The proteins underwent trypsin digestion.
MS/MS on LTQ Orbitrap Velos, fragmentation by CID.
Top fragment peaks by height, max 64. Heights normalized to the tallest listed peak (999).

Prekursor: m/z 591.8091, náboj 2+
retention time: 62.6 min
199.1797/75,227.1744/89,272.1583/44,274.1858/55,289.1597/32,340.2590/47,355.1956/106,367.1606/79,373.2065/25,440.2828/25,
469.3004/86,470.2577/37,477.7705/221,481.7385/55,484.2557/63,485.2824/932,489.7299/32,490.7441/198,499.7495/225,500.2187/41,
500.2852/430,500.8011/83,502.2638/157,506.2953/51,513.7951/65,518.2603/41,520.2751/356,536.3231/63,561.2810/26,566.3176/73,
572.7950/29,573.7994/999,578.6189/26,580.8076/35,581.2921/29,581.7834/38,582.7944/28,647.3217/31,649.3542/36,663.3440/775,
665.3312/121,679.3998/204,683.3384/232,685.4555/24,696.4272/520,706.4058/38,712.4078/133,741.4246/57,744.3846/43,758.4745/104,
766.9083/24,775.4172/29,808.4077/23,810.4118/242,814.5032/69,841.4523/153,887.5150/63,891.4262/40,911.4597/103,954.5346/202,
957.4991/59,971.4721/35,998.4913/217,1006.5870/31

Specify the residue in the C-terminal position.
Arginine, R.

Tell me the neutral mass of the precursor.
Applying (m/z − 1.00728) × 2 yields 1181.604 Da.

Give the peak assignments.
[(272.1583, "b3"), (274.1858, "y2"), (355.1956, "b4-H2O"), (373.2065, "b4"), (490.7441, "y8-H2O 2+"), (499.7495, "y8 2+"), (500.2852, "y4"), (502.2638, "b5-H2O"), (520.2751, "b5"), (663.3440, "y5"), (665.3312, "b6-H2O"), (683.3384, "b6"), (810.4118, "y6"), (891.4262, "b8-H2O"), (911.4597, "y7"), (998.4913, "y8")]

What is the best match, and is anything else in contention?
{"ALSTFYPEVR": "99%"}

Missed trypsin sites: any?
Zero missed sites.

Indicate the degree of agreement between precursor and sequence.
Theory gives m/z 591.8113; the error is then -3.7 ppm.

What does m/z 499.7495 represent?
Identity of m/z 499.7495: y8 2+ - the last 8 residues (STFYPEVR), charge 2+.